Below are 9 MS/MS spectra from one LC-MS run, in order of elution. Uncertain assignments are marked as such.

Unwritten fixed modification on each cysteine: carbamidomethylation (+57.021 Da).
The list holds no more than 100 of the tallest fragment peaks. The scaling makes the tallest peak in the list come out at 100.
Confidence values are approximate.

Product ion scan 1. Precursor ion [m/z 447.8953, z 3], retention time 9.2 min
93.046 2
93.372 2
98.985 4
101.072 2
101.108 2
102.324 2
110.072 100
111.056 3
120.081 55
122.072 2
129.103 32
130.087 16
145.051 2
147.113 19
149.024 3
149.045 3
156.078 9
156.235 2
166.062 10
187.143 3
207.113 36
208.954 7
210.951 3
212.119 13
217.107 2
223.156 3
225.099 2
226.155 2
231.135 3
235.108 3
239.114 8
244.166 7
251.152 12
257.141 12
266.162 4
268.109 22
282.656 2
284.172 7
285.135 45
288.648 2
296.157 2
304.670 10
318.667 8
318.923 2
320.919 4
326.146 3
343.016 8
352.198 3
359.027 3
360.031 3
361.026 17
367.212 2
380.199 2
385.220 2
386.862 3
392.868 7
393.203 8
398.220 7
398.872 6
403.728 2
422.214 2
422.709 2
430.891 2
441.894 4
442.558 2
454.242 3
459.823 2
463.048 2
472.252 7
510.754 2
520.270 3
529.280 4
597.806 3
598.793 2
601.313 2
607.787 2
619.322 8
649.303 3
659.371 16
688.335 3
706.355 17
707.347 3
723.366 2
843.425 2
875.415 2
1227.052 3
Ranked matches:
  FHLTHSFSTHK, probability 0.99
Species: Helicobacter pylori; Precursor neutral mass: 1340.664 Da
Peak identities: 101.108: immonium K, 110.072: immonium H, 120.081: immonium F, 129.103: y1-18, 130.087: y1-17, 147.113: y1, 207.113: internal SF-28, 223.156: internal HL-28, 225.099: internal HS, 235.108: internal SF, 239.114: internal TH, 251.152: internal HL, 257.141: a2, 266.162: y2-18, 284.172: y2, 285.135: b2, 318.667: b5(2+), 326.146: internal THS, 352.198: internal HLT, 367.212: y3-18, 385.220: y3, 398.220: b3, 398.872: y10(3+), 422.214: y7(2+), 441.894: parent-18(3+), 454.242: y4-18, 472.252: y4, 520.270: y9-18(2+), 529.280: y9(2+), 597.806: y10(2+), 601.313: y5-18, 619.322: y5, 688.335: y6-18, 706.355: y6, 723.366: b6

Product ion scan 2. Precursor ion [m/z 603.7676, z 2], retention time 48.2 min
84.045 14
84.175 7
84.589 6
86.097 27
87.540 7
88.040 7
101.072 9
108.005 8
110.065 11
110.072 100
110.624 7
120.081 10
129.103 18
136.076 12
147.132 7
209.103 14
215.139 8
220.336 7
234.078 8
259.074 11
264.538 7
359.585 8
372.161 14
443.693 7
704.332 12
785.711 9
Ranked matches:
  (-17.03)-QM(+15.99)LMAEGHYK, probability 0.90
Precursor neutral mass: 1205.521 Da
Peak identities: 84.045: a1, 86.097: immonium L/I, 101.072: immonium Q, 110.072: immonium H, 129.103: y1-18, 136.076: immonium Y, 259.074: b2, 372.161: b3, 704.332: y6

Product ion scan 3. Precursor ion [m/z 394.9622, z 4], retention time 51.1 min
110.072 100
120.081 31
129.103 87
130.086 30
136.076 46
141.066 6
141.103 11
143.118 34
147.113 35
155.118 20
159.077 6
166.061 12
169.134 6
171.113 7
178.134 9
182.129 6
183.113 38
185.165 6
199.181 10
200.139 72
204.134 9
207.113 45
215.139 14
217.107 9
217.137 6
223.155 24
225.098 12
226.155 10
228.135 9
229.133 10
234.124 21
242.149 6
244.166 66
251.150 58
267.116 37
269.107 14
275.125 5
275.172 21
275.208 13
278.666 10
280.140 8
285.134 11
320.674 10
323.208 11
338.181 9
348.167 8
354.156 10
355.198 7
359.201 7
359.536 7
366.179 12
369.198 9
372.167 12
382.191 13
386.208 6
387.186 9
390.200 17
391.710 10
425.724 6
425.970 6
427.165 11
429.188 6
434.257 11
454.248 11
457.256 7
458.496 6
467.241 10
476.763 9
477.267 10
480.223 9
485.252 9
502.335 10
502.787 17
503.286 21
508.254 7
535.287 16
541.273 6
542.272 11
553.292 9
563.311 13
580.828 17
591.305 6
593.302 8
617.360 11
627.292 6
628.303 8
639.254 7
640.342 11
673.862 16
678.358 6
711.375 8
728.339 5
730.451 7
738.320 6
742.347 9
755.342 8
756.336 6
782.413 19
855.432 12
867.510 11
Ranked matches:
  QVIMHILNSHQEK, probability 0.50
  QVIMHLLNSHQEK, probability 0.50
Leucine and isoleucine cannot be told apart here.
Precursor neutral mass: 1575.820 Da
Peak identities, taking the likeliest candidate: 110.072: immonium H, 129.103: y1-18, 130.086: y1-17, 147.113: y1, 200.139: a2, 228.135: b2, 323.208: b3-18, 338.181: y11(4+), 369.198: y9(3+), 382.191: internal IMH, 386.208: y3-18, 387.186: y3-17, 454.248: b4-18, 541.273: y4, 553.292: y9(2+), 591.305: b5-18, 628.303: y5, 742.347: y6, 855.432: y7
Likely also present: NIGIAAHIDAGK (3+, m/z 393.89): 204.134: y2, 275.172: y3, 390.200: y4, 503.286: y5, 640.342: y6, 711.375: y7, 782.413: y8

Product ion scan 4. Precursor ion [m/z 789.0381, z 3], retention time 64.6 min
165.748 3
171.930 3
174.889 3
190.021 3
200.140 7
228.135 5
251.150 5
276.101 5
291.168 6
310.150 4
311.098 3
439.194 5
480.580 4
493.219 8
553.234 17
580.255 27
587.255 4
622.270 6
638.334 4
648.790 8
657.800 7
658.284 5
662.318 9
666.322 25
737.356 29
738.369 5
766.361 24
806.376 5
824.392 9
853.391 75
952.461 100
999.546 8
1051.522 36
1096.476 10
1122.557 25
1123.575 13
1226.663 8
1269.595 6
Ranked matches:
  ATHENIASSQGM(+15.99)AVVSSVSSDGSK, probability 0.99
Species: Helicobacter pylori; Precursor neutral mass: 2364.092 Da
Peak identities: 200.140: internal NI-28, 228.135: internal NI, 276.101: internal GM(+15.99)A, 291.168: y3, 310.150: b3, 439.194: b4, 493.219: y5, 553.234: b5, 580.255: y6, 622.270: b12(2+), 648.790: b13-18(2+), 657.800: b13(2+), 666.322: b6, 737.356: b7, 766.361: y8, 806.376: b8-18, 824.392: b8, 853.391: y9, 952.461: y10, 1051.522: y11, 1122.557: y12, 1269.595: y13

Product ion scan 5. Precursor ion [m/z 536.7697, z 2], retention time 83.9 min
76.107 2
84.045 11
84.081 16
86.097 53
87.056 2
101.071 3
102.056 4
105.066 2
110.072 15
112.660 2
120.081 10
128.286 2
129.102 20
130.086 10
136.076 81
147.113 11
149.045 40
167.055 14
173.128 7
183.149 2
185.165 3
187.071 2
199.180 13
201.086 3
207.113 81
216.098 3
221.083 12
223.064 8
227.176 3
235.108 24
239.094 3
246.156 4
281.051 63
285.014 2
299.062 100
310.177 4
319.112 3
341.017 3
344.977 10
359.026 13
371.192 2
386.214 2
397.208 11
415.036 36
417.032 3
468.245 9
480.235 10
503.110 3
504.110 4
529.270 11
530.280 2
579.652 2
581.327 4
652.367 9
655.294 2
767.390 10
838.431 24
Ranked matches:
  AYADALASYK, probability 0.99
Precursor neutral mass: 1071.525 Da
Peak identities: 84.081: immonium K-17, 86.097: immonium L/I, 129.102: y1-18, 130.086: y1-17, 136.076: immonium Y, 147.113: y1, 187.071: internal AD, 207.113: a2, 235.108: b2, 310.177: y2, 371.192: internal ADAL, 397.208: y3, 468.245: y4, 581.327: y5, 652.367: y6, 767.390: y7, 838.431: y8

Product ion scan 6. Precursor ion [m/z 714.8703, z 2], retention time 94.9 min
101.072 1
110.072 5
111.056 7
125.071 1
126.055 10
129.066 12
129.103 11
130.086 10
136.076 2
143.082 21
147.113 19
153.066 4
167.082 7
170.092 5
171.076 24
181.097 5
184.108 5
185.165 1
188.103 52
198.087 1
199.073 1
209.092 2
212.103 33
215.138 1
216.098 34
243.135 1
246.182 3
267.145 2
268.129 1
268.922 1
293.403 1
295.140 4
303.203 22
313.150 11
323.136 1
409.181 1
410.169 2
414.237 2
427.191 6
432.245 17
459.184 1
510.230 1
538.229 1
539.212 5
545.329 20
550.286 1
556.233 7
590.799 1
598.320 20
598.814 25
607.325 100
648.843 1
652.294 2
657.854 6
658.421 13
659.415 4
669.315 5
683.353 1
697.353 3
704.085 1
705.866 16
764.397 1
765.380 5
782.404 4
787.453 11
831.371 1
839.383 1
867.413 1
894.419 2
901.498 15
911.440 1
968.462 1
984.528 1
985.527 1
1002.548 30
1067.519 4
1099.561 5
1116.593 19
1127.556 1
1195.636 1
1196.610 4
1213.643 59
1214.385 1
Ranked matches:
  NTPNANEIIESVK, probability 0.99
Species: Helicobacter pylori; Precursor neutral mass: 1427.726 Da
Peak identities: 129.103: y1-18, 130.086: y1-17, 147.113: y1, 184.108: internal PN-28, 188.103: a2, 198.087: b2-18, 199.073: b2-17, 212.103: internal PN, 215.138: internal EI-28, 216.098: b2, 243.135: internal EI, 246.182: y2, 295.140: b3-18, 313.150: b3, 409.181: b4-18, 410.169: b4-17, 427.191: b4, 550.286: y10-17(2+), 598.320: y11-18(2+), 598.814: y11-17(2+), 607.325: y11(2+), 648.843: y12-18(2+), 657.854: y12(2+), 705.866: parent-18(2+), 984.528: y9-18, 985.527: y9-17, 1002.548: y9, 1099.561: y10-17, 1116.593: y10, 1195.636: y11-18, 1196.610: y11-17, 1213.643: y11

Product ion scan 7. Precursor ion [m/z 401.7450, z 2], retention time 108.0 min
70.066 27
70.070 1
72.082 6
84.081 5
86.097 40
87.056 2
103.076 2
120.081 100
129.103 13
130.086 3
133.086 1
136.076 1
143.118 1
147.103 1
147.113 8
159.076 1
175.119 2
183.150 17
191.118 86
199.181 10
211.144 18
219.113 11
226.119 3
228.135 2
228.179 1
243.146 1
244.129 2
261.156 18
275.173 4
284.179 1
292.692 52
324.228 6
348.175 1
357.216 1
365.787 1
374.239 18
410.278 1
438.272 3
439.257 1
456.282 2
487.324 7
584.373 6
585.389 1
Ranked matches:
  AFPLLNK, probability 0.99
Precursor neutral mass: 801.475 Da
Peak identities: 70.066: immonium P, 84.081: immonium K-17, 86.097: immonium L/I, 87.056: immonium N, 120.081: immonium F, 129.103: y1-18, 130.086: y1-17, 147.113: y1, 183.150: internal PL-28, 191.118: a2, 211.144: internal PL, 219.113: b2, 228.135: internal LN, 243.146: y2-18, 244.129: y2-17, 261.156: y2, 284.179: y5-17(2+), 292.692: y5(2+), 324.228: internal PLL, 357.216: y3-17, 374.239: y3, 438.272: internal PLLN, 487.324: y4, 584.373: y5

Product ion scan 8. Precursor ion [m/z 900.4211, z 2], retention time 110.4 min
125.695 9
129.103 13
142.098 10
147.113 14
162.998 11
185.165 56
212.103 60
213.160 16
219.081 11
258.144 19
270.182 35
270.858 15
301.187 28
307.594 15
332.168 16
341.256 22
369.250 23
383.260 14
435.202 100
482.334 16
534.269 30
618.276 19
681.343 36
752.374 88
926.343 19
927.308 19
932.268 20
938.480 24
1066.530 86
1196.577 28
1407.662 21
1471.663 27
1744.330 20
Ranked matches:
  ASAVEM(+15.99)EGASVAFVCQK, probability 0.99
Species: Helicobacter pylori; Precursor neutral mass: 1798.828 Da
Peak identities: 129.103: y1-18, 147.113: y1, 212.103: b3-18, 258.144: y2-17, 435.202: y3, 534.269: y4, 681.343: y5, 752.374: y6, 938.480: y8, 1066.530: y10, 1407.662: y13-64, 1471.663: y13
Likely also present: LVGVLNM(+15.99)EDESGM(+15.99)DEK (2+, m/z 899.40): 213.160: b2, 270.182: b3, 369.250: b4, 482.334: b5, 926.343: y8

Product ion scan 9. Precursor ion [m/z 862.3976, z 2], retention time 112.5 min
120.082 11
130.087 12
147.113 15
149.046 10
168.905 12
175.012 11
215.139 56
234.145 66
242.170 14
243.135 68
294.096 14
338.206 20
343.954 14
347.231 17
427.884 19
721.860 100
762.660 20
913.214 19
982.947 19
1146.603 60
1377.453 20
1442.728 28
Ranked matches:
  EILECM(+15.99)QDDLNISK, probability 0.90
Precursor neutral mass: 1722.781 Da
Peak identities: 130.087: y1-17, 147.113: y1, 215.139: a2, 234.145: y2, 243.135: b2, 338.206: b3-18, 347.231: y3

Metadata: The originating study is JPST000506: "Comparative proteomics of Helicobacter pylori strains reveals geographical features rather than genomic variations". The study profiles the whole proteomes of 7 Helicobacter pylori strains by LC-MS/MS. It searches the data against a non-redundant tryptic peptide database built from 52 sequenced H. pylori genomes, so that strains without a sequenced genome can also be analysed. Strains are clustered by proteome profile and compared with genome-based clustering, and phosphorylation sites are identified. Protein cleavage by trypsin.